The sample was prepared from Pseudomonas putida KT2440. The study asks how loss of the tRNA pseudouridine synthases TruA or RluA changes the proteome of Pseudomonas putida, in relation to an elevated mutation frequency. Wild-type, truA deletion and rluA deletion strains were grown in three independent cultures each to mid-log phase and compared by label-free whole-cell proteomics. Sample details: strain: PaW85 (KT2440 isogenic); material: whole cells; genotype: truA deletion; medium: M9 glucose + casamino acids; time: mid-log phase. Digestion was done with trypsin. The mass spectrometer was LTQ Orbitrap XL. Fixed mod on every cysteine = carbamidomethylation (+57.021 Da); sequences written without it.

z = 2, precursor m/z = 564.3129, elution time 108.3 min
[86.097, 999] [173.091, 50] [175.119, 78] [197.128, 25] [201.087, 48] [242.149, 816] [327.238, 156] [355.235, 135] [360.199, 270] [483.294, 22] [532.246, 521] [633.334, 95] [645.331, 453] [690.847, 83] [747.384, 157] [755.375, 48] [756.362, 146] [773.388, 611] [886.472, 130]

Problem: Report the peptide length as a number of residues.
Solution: A total of 11 residues.

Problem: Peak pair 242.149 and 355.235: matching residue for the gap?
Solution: Gap 113.086: leucine or isoleucine (L/I), residue mass 113.084.

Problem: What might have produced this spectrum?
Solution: AGLIQIGDGQR (almost certain)

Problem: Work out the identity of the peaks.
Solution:
86.10 L/I immonium
242.15 b3
773.39 y7
532.25 y5
645.33 y6
360.20 y3
327.24 a4
756.36 y7-17
355.24 b4
886.47 y8
175.12 y1
755.38 y7-18
483.29 b5

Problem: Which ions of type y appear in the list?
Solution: y1, y3, y5, y6, y7 and y8.

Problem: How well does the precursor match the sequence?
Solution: The theoretical value, m/z 564.3120, yields a relative error of +1.6 ppm.